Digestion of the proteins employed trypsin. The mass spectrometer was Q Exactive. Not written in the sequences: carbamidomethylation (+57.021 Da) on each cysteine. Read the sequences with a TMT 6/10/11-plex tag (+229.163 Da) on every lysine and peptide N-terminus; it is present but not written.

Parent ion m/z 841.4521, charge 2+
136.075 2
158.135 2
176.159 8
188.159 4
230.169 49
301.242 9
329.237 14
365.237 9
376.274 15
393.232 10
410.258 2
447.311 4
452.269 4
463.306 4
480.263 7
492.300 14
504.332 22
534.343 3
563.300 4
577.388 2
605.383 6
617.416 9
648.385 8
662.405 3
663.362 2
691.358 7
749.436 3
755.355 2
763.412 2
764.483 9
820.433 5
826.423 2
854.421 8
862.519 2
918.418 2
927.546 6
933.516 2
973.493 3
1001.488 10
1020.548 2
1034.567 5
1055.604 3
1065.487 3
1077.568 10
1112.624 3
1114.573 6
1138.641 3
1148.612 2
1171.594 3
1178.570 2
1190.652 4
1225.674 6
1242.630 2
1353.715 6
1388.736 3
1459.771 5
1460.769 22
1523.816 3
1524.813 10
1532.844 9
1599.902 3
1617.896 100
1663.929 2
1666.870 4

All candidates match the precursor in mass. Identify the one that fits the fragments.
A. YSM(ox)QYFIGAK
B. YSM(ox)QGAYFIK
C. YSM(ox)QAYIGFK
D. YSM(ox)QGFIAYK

Choice A, YSM(ox)QYFIGAK. Count the b and y ions that match: 13 for A, 6 for B, 6 for C and 6 for D.

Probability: 99%
Marked peaks: 136.075 is imm(Y); 230.169 is cleaved tag; 365.237 is a1; 376.274 is y1; 393.232 is b1; 447.311 is y2; 452.269 is a2; 480.263 is b2; 504.332 is y3; 563.300 is b3-CH4SO; 617.416 is y4; 691.358 is b4-CH4SO; 755.355 is b4; 764.483 is y5; 854.421 is b5-CH4SO; 918.418 is b5; 927.546 is y6; 1001.488 is b6-CH4SO; 1055.604 is y7; 1065.487 is b6; 1114.573 is b7-CH4SO; 1138.641 is y8-CH4SO; 1171.594 is b8-CH4SO; 1178.570 is b7; 1225.674 is y9-CH4SO; 1242.630 is b9-CH4SO